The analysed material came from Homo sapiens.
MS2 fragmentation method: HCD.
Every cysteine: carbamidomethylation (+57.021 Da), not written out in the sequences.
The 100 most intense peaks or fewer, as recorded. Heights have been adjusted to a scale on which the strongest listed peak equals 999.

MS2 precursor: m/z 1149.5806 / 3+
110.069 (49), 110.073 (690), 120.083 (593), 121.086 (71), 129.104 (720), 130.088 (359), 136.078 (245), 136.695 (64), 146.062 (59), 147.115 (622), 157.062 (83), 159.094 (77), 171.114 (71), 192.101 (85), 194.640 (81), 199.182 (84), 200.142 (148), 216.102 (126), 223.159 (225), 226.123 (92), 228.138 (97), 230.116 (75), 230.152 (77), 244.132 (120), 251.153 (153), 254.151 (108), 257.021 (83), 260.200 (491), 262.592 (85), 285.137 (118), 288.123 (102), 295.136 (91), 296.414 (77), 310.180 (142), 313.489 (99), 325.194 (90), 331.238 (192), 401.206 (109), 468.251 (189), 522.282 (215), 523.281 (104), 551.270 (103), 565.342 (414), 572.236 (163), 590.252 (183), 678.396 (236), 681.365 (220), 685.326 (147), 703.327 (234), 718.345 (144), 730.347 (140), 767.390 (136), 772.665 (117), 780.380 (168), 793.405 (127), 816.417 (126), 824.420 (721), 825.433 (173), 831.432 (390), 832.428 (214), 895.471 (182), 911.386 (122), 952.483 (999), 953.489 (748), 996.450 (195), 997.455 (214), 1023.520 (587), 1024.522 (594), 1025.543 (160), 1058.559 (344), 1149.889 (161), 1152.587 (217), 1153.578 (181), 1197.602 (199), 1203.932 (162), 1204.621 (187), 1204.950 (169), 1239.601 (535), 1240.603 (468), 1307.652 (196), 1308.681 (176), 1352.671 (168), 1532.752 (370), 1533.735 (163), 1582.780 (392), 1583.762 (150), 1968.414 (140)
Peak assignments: imm(F) 120.083; imm(F) 13C 121.086; y1-18 129.104; y1-17 130.088; imm(Y) 136.078; y1 147.115; int. AGS 216.102; int. VGS-18 226.123; int. VGS 244.132; y2 260.200; int. SEA 288.123; y3 331.238; int. LSEA 401.206; y5 565.342; y8 824.420; y9 895.471; y10 952.483; y10 13C 953.489; y11 1023.520; y11 13C 1024.522; y13 1239.601; y13 13C 1240.603; y14 1352.671
Rank 1: (ac)-QKATYLPQLTTEKVGSFCLSEAGAGSDSFALK (prob. 80%); else QKATYLPQLTTEK(ac)VGSFCLSEAGAGSDSFALK (prob. 5%)
Taxon: Homo sapiens
Measured neutral mass: 3445.720 Da